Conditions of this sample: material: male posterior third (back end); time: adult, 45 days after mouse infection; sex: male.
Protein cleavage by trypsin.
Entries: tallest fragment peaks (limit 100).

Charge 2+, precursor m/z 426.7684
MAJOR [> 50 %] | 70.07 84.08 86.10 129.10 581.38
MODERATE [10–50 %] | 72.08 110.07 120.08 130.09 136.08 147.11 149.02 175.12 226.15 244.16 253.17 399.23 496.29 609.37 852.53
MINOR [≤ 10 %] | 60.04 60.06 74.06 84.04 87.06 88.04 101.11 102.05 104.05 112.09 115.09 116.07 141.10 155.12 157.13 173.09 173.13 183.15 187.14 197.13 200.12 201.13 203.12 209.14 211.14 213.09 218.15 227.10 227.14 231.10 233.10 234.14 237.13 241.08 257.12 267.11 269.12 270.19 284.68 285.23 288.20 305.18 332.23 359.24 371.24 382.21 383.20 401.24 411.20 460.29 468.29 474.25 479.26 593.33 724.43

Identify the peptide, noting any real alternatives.
1) LREPLPK, 99%

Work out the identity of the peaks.
70.07 -> imm. P; 84.04 -> imm. E-H2O; 84.08 -> imm. K-NH3; 86.10 -> imm. L/I; 101.11 -> imm. K; 102.05 -> imm. E; 112.09 -> imm. R-NH3; 129.10 -> y1-H2O; 130.09 -> y1-NH3; 147.11 -> y1; 183.15 -> internal PL-CO; 211.14 -> internal PL; 226.15 -> y2-H2O; 227.10 -> internal EP; 227.14 -> y2-NH3; 244.16 -> y2; 253.17 -> b2-NH3; 270.19 -> b2; 371.24 -> a3; 382.21 -> b3-NH3; 383.20 -> internal REP; 399.23 -> b3; 468.29 -> a4; 479.26 -> b4-NH3; 496.29 -> b4; 581.38 -> a5; 609.37 -> b5; 852.53 -> parent

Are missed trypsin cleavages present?
Missed cleavages: 1; C-terminal to R2.

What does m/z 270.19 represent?
m/z 270.19 corresponds to b2, i.e. the first 2 residues (LR), charge 1+.

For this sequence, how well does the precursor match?
The mass error is -0.8 ppm, as the calculated m/z is 426.7687.

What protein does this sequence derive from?
HATPase_c domain-containing protein (A0A5K4FAB9), residues 1945 to 1951 (other genes whose proteins hold it: 1).